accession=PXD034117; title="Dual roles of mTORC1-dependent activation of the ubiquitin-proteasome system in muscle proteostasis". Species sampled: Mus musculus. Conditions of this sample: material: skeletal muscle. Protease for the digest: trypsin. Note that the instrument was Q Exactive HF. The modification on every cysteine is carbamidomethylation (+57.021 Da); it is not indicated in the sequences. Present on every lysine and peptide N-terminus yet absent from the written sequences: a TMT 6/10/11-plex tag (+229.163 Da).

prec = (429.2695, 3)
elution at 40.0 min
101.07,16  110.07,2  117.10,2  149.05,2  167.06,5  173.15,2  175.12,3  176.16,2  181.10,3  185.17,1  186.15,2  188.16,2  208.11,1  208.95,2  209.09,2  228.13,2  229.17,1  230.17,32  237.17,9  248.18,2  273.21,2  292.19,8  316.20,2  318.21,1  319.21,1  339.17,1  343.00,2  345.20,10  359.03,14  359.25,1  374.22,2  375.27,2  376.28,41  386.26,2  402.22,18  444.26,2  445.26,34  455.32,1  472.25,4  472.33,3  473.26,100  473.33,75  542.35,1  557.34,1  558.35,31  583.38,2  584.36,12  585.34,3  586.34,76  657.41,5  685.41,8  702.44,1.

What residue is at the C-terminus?
The residue is lysine (K).

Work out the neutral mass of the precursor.
In daltons, 1284.787, from (m/z − 1.00728) × 3.

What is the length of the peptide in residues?
Its length is 8 residues.

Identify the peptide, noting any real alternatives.
1. DGALVQPK (99%)

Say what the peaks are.
ion	m/z
imm(Q)	101.07
internal-VQ	228.13
whole tag	230.17
y2++	237.17
b1	345.20
y1-NH3	359.25
a2	374.22
y1	376.28
b2	402.22
a3	445.26
y2-H2O	455.32
b3	473.26
y2	473.33
a4	558.35
y3-H2O	583.38
y3-NH3	584.36
b4	586.34
a5	657.41
b5	685.41

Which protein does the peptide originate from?
Ryanodine receptor 1 (Ryr1, E9PZQ0), residues 2483 to 2490.